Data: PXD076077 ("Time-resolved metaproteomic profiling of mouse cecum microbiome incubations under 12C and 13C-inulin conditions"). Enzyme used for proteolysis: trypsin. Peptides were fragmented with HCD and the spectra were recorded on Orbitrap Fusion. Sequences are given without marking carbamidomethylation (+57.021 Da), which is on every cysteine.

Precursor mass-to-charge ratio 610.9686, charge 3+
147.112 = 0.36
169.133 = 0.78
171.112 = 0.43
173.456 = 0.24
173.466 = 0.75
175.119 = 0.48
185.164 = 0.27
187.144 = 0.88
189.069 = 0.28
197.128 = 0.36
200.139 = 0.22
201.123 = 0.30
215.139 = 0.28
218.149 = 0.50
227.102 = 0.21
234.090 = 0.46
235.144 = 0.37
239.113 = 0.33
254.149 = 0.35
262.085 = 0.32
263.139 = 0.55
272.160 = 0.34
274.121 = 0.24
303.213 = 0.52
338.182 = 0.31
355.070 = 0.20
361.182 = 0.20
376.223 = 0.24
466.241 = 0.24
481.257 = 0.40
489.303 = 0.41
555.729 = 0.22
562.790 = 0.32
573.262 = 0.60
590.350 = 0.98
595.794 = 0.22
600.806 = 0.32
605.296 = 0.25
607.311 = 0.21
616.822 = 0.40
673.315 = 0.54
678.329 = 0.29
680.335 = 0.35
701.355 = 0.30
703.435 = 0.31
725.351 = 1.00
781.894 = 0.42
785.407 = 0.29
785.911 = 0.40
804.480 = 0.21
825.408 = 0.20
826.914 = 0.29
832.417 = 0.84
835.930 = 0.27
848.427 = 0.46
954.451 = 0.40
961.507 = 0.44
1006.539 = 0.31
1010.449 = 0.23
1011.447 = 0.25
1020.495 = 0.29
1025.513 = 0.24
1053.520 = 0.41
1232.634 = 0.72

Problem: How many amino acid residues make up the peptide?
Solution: A total of 17 residues.

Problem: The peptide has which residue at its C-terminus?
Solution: K, lysine.

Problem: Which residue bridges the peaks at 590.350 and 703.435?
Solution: The separation is 113.085, consistent with leucine or isoleucine (L/I) at residue mass 113.084.

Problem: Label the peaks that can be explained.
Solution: y1 +K 147.112; y2 +A 218.149; y5 +GTI 489.303; y6 +T 590.350; y7 +L 703.435; y8 +T 804.480; y10 +SD 1006.539; y12 +PE 1232.634; y12^2 616.822; y15^2 +VTH 785.407; y16^2 +T 835.930; b2 +CT 262.085; y2-18 200.139; y2-17 201.123; b10-18^2 555.729; a2 234.090; precursor-17^3 605.296; int LTG-18 254.149; int LTG 272.160; int VTH 338.182; y15^2 iso1 785.911

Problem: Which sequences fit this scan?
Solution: CTVTHPESDTLTGTIAK
Est. probability: 0.99

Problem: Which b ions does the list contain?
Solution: b2.

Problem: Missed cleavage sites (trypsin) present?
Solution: None.

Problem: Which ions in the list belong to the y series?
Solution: y1, y2, y5, y6, y7, y8, y10, y12, y15 and y16.